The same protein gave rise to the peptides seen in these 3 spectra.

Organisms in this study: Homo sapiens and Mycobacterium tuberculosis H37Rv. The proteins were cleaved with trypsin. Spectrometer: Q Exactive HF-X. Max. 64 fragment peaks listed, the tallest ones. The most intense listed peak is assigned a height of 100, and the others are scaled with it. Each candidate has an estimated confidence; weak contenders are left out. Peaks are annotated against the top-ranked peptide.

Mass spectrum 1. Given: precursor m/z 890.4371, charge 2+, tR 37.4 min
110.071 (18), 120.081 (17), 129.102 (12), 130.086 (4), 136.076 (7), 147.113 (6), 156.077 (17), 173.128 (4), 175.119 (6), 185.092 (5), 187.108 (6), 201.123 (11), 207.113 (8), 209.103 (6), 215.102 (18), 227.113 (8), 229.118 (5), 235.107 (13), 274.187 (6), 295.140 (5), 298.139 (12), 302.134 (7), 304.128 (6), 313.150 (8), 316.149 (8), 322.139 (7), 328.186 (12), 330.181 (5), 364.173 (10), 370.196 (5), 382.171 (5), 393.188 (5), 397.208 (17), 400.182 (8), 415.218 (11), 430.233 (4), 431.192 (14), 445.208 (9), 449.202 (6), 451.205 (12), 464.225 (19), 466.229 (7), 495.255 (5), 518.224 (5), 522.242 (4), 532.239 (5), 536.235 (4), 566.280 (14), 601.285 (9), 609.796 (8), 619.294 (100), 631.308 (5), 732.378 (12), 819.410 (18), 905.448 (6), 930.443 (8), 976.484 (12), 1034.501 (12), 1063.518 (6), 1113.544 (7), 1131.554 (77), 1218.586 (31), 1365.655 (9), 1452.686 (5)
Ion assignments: {"156.08": "y1+ +H", "227.11": "y2+ +A", "364.17": "y3+ +H", "451.21": "y4+ +S", "522.24": "y5+ +A", "619.29": "y6+ +P", "732.38": "y7+ +L", "819.41": "y8+ +S", "1034.50": "y10+ +SQ", "1131.55": "y11+ +P", "566.28": "y11++", "1218.59": "y12+ +S", "609.80": "y12++", "1365.66": "y13+ +F", "1452.69": "y14+ +S", "215.10": "b2+ +VD", "328.19": "b3+ +L", "415.22": "b4+ +S", "209.10": "y2-H2O+", "601.29": "y6-H2O+", "930.44": "y9-NH3+", "1113.54": "y11-H2O+", "397.21": "b4-H2O+", "631.31": "b6-H2O+", "187.11": "a2+", "173.13": "internal-LS-CO", "185.09": "internal-SP", "201.12": "internal-LS", "207.11": "internal-SF-CO", "229.12": "internal-DL", "235.11": "internal-SF", "295.14": "internal-PSQ-H2O", "298.14": "internal-DLS-H2O", "304.13": "internal-SFS-H2O", "313.15": "internal-PSQ", "316.15": "internal-DLS", "322.14": "internal-SFS", "393.19": "internal-PASH", "400.18": "internal-SPSQ", "464.23": "internal-PASHA", "110.07": "immonium H", "120.08": "immonium F"}
Peptide call: VDLSFSPSQSLPASHAH (99%)

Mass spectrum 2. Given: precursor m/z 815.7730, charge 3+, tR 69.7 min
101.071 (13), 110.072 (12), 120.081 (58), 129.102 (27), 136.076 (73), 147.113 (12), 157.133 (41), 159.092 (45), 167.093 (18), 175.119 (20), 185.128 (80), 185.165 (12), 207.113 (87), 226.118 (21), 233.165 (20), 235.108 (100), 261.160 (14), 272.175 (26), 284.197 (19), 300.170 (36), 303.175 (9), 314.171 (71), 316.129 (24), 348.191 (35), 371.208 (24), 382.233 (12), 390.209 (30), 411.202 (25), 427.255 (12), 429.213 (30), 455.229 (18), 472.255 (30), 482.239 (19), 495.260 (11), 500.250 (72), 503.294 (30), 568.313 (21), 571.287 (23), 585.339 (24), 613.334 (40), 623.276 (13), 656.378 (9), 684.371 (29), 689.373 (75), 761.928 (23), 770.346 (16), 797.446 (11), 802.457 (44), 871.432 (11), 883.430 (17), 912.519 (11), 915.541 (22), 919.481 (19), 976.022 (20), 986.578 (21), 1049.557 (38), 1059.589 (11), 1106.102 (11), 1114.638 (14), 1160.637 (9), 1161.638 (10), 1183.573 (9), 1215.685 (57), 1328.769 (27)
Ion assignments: {"175.12": "y1+ +R", "303.18": "y2+ +Q", "390.21": "y3+ +S", "503.29": "y4+ +L", "689.37": "y5+ +W", "802.46": "y6+ +I", "915.54": "y7+ +L", "986.58": "y8+ +A", "1114.64": "y9+ +Q", "1215.69": "y10+ +T", "1328.77": "y11+ +I", "761.93": "y12++ +H[+57.0215]", "797.45": "y13++ +A", "919.48": "y15++ +DE", "976.02": "y16++ +I", "1049.56": "y17++ +F", "1106.10": "y18++ +I", "235.11": "b2+ +AY", "348.19": "b3+ +I", "495.26": "b4+ +F", "656.38": "y11-NH3++", "207.11": "a2+", "157.13": "internal-AL-CO", "185.13": "internal-AL", "233.17": "internal-IF-CO", "261.16": "internal-IF", "272.18": "internal-IW-CO", "300.17": "internal-IW", "101.07": "immonium Q", "110.07": "immonium H", "120.08": "immonium F", "136.08": "immonium Y", "159.09": "immonium W"}
Peptide call: AYIFIDEAH[+57.0215]ITQALIWLSQR (90%)

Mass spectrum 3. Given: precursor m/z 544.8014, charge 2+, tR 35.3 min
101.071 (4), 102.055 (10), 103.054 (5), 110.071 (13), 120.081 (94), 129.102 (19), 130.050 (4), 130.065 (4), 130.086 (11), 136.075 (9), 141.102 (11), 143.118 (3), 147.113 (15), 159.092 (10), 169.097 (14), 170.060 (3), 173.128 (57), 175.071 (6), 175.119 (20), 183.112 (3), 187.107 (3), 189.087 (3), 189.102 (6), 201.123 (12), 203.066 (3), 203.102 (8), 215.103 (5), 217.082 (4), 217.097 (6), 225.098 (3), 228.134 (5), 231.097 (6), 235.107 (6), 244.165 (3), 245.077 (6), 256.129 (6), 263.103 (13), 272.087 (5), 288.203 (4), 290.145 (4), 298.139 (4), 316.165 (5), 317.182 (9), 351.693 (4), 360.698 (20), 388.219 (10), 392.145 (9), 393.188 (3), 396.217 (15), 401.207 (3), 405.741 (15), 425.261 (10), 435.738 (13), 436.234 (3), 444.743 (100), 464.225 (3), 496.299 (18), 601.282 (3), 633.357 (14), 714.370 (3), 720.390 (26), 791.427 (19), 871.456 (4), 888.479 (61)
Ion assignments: {"175.12": "y1+ +R", "288.20": "y2+ +L", "425.26": "y3+ +H", "496.30": "y4+ +A", "633.36": "y5+ +H", "317.18": "y5++", "720.39": "y6+ +S", "360.70": "y6++", "791.43": "y7+ +A", "396.22": "y7++", "888.48": "y8+ +P", "444.74": "y8++", "201.12": "b2+ +SL", "401.21": "b8++", "351.69": "y6-H2O++", "871.46": "y8-NH3+", "435.74": "y8-H2O++", "436.23": "y8-NH3++", "183.11": "b2-H2O+", "173.13": "a2+", "141.10": "internal-PA-CO", "169.10": "internal-PA", "225.10": "internal-SH", "256.13": "internal-PAS", "393.19": "internal-PASH", "464.23": "internal-PASHA", "601.28": "internal-PASHAH", "110.07": "immonium H"}
Peptide call: SLPASHAHLR (99%)

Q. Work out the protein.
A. Alpha-2-macroglobulin (A2M, P01023, Homo sapiens).

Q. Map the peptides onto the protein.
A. VDLSFSPSQSLPASHAH (568-584), SLPASHAHLR (577-586), AYIFIDEAHITQALIWLSQR (1054-1073).

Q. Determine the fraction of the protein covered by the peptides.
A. 39/1474 residues (3%).